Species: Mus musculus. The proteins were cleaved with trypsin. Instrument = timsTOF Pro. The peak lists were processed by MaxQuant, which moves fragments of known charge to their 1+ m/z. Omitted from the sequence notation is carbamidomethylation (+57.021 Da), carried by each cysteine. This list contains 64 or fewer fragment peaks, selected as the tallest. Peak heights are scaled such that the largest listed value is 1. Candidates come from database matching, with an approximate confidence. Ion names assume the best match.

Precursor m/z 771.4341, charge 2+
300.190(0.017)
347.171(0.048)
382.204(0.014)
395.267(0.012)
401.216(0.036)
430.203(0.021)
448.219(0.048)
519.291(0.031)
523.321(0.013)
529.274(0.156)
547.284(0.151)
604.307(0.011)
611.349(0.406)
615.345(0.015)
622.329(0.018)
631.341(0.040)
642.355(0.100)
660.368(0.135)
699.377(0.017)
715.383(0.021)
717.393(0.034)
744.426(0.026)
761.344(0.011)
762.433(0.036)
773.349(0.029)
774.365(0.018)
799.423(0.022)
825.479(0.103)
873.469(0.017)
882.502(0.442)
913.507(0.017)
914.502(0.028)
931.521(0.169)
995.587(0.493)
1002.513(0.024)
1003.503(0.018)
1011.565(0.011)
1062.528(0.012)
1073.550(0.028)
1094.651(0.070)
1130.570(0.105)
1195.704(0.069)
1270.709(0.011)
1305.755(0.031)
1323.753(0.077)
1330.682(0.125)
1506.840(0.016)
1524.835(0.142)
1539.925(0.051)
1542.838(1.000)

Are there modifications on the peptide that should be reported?
Yep: hydroxyisobutyrylation on K8.

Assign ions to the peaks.
y(3) 401.216, y(5) 611.349, y(6) 825.479, y(7) 882.502, y(8) 995.587, y(9) 1094.651, y(10) 1195.704, y(11) 1323.753, b(3) 347.171, b(4) 448.219, b(5) 547.284, b(6) 660.368, b(7) 717.393, b(8) 931.521, b(11) 1270.709, y(11)-18 1305.755, b(4)-18 430.203, b(5)-18 529.274, b(6)-18 642.355, b(7)-18 699.377, b(8)-18 913.507, b(8)-17 914.502, a(5) 519.291, precursor-18^2+ 762.433

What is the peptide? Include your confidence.
  FAQTVIGK[+86.0368]PIEPR: probable, 90%

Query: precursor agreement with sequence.
The calculated m/z comes out at 771.4379, for an error of -5.0 ppm.

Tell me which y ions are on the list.
y3, y5, y6, y7, y8, y9, y10 and y11.

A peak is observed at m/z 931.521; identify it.
m/z 931.521: b(8), the first 8 residues (FAQTVIGK), charge 1+.

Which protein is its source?
Peroxisomal bifunctional enzyme (Ehhadh, Q9DBM2), residues 182 to 194.